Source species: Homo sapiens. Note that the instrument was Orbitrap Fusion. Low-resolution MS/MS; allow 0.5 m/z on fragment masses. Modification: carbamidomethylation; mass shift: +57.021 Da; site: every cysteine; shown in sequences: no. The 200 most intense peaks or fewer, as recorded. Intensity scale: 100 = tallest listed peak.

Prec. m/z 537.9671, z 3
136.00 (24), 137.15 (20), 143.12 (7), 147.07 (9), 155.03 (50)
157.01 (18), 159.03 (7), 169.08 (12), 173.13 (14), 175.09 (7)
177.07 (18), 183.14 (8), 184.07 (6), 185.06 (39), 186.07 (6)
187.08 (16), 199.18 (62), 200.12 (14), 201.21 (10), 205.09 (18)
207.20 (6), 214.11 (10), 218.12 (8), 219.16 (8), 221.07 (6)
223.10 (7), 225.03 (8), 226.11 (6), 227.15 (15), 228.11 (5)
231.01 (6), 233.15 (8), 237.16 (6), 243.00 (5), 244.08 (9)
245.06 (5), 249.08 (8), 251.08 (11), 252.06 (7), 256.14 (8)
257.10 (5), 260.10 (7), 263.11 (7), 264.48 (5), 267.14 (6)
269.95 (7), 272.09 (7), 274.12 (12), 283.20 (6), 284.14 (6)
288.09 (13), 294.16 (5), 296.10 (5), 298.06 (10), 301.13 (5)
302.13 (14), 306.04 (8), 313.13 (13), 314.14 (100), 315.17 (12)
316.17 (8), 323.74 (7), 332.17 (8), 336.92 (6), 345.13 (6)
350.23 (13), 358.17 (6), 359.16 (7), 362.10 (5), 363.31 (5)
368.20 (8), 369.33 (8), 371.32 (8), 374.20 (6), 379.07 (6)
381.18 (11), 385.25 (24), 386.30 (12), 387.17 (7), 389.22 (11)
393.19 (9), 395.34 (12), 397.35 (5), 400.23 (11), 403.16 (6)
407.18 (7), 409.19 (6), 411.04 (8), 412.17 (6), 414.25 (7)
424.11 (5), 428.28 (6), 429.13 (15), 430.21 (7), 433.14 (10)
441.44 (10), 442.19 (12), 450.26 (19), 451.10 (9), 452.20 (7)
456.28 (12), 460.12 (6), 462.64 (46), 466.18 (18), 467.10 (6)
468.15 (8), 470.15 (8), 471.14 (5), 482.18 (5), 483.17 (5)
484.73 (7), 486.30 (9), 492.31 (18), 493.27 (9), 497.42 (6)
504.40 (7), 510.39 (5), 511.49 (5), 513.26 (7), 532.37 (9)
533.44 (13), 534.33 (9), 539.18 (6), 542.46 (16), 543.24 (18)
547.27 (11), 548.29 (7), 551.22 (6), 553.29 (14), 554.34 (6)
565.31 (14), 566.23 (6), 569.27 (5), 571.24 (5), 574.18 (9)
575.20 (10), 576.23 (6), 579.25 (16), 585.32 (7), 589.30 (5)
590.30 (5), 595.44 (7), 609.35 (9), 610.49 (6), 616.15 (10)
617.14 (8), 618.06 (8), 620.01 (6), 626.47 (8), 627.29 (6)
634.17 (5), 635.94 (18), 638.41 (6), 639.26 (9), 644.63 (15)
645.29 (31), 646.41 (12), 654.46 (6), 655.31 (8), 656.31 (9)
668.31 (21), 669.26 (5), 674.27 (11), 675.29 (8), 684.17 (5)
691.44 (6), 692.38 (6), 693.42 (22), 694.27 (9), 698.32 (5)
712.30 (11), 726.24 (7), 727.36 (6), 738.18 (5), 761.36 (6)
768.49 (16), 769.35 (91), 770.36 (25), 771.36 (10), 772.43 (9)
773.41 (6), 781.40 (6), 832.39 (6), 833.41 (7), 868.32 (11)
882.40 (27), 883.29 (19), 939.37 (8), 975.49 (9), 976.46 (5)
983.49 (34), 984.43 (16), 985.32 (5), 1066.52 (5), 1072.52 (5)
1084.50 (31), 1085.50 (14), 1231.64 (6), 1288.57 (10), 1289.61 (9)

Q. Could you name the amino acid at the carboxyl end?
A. Arginine [R].

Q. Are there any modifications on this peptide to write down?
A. Yes: a heavy SILAC label on K11 and a heavy SILAC label on R14.

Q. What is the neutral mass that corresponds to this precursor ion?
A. A neutral mass of 1610.879 Da follows from (m/z − 1.00728) × 3.

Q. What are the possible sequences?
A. LLPGFTTLGFK[Label:13C(6)15N(2)]DER[Label:13C(6)15N(4)] 99%

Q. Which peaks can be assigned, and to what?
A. 185.06 y1, 199.18 a2, 227.15 b2, 314.14 y2, 381.18 b4, 385.25 y6(2+), 429.13 y3, 462.64 y12(3+), 492.31 y8(2+), 543.24 y9(2+), 547.27 y4-18, 565.31 y4, 566.23 y4 M+1, 645.29 y11(2+), 693.42 y12(2+), 712.30 y5, 769.35 y6, 770.36 y6 M+1, 882.40 y7, 883.29 y7 M+1, 983.49 y8, 984.43 y8 M+1, 1084.50 y9, 1085.50 y9 M+1, 1231.64 y10, 1288.57 y11, 1289.61 y11 M+1

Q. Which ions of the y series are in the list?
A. y1, y2, y3, y4, y5, y6, y7, y8, y9, y10, y11 and y12.

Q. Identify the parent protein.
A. Bromodomain-containing protein 9 (BRD9, Q9H8M2), residues 363 to 376.

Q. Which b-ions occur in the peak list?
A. b2 and b4.